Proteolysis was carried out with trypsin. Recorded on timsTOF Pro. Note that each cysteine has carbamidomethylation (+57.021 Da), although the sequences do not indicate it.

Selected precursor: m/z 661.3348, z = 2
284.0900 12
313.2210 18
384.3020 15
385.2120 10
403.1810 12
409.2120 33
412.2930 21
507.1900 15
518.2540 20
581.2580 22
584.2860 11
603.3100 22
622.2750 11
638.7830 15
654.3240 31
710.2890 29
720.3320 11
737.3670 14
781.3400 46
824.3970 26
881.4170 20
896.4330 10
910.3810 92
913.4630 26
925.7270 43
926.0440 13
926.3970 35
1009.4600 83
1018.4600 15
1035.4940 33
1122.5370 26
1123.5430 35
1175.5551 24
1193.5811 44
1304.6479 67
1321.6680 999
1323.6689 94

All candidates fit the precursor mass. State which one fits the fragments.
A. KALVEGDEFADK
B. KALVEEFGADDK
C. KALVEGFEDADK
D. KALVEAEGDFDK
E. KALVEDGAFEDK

Option D: KALVEAEGDFDK. In terms of matched b and y ions, the counts are 8 for A, 8 for B, 8 for C, 12 for D and 8 for E.

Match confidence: very strong, 99%
Ions assigned: 313.22 b3; 409.21 y3; 412.29 b4; 581.26 y5; 710.29 y6; 781.34 y7; 896.43 b9-NH3; 910.38 y8; 913.46 b9; 1009.46 y9; 1122.54 y10; 1123.54 y10 13C; 1175.56 b11; 1193.58 y11; 1321.67 precursor